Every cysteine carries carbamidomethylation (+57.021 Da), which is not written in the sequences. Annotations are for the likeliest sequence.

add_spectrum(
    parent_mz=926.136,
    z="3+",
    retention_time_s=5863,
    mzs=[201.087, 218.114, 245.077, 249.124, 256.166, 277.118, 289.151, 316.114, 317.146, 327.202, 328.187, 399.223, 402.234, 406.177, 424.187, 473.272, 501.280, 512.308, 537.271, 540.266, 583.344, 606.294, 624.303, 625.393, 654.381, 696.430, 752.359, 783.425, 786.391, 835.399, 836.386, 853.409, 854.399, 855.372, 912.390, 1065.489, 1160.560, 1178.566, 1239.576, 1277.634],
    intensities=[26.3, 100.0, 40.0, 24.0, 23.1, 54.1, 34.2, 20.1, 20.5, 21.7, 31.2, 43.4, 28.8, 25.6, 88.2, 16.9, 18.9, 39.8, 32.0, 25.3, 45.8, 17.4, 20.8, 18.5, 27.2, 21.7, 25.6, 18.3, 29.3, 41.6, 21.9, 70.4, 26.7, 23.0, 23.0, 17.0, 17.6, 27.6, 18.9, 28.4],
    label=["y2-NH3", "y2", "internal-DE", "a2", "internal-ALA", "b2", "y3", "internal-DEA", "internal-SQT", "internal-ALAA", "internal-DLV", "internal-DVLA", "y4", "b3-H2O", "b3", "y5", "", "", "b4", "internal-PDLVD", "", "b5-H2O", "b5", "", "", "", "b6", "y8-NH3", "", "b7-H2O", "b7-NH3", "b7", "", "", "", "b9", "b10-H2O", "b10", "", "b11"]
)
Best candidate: EFFISQTPDLVDEADGVIDVLALAAQ (firm)
PTMs: none; Elemental formula: C125H194N28O43; Calculated monoisotopic mass: 2775.3855 Da; Share of listed intensity explained: 77%; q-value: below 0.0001; Source protein: SMC family ATPase (PHG289, Q7WX53); Location: 749-774; Protein's organism: Cupriavidus necator; Neutral mass: 2775.386 Da; Order taken from the database: E1-F2, P8-D9, D12-L21, A25-Q26

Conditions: The sample originates from Cupriavidus necator H16. Recorded for this sample: strain: H16 (DSM 428); genome: GCA_000009285.2; material: whole cells; setting: chemostat steady state; medium: minimal medium, ammonium limitation (fructose carbon source); dilution rate: 0.20 per hour. Digested with trypsin. Note that the data were acquired on Q Exactive HF with HCD fragmentation.